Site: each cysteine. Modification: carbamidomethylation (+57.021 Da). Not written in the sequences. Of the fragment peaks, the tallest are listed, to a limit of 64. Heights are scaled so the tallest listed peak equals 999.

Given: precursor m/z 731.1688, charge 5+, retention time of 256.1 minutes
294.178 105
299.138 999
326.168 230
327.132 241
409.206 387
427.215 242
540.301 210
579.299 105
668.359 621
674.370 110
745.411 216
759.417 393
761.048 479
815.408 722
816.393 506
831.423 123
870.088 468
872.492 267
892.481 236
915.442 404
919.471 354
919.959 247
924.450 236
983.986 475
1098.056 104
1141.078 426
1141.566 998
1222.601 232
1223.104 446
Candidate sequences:
1. LTPDLTLQYYYSNLEDFYKQHFLGATHVFK, 0.90
PTMs: none
Calculated monoisotopic mass: 3650.8086 Da
Error: -0.3 ppm
Bonds covered: 9 of 29
Source protein: Outer-membrane porin E (oprE, Q88R99)
Residues: 207-236
Protein's organism: Pseudomonas putida
What each peak is:
294.178 → y2
299.138 → internal YY-CO
326.168 → internal PDL
327.132 → internal YY
409.206 → b4-H2O
427.215 → b4
540.301 → b5
668.359 → internal PDLTLQ
759.417 → y7
761.048 → y19+++
815.408 → y20+++
872.492 → y8
919.471 → y15++
983.986 → y16++
1141.078 → y19++
1222.601 → y20++
1223.104 → y20++ isotope

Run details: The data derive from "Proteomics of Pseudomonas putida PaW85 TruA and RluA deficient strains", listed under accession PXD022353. This sample is of Pseudomonas putida KT2440 origin. The sample: strain: PaW85 (KT2440 isogenic); material: whole cells; genotype: rluA deletion; medium: M9 glucose + casamino acids; time: mid-log phase. Protease used: trypsin. Measurements were performed with LTQ Orbitrap XL as the instrument.